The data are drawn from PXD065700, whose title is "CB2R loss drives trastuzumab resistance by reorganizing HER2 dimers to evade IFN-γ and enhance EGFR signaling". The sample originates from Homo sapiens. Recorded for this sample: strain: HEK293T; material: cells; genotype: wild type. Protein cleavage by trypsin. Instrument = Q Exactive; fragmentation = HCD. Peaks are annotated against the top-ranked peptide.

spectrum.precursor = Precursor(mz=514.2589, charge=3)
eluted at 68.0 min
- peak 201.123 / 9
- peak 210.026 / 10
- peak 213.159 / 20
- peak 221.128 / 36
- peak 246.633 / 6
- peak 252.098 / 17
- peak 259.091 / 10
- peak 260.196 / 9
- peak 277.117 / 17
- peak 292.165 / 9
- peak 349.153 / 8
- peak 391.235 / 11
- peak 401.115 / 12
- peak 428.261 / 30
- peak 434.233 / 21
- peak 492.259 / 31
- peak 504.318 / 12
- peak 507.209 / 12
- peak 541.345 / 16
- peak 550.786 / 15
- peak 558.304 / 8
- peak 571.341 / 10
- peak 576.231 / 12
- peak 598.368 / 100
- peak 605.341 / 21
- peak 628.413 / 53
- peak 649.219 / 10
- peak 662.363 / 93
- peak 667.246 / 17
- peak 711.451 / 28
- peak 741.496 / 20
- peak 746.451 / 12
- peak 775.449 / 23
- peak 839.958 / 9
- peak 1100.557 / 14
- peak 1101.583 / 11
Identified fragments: {"a2": 221.128, "y4++": 246.633, "y4-CH4SO": 428.261, "y4": 492.259, "b4": 507.209, "y5-CH4SO": 541.345, "y6-CH4SO": 598.368, "y5": 605.341, "y6": 662.363, "y7-CH4SO": 711.451, "y7": 775.449}
Rank 1: TFEEC(cam)VLGLAM(ox)VR
Estimated confidence: 0.99
Theoretical neutral mass: 1539.7425 Da; Error: +8.0 ppm; Share of listed intensity explained: 53%; Bonds covered: 5 of 12; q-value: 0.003; Source protein: Pre-mRNA-processing factor 39 (PRPF39, Q86UA1); Position in protein: 446-458; Organism: Homo sapiens; Measured neutral mass: 1539.755 Da; Order taken from the database: T1-E4, C5-V6, A10-R13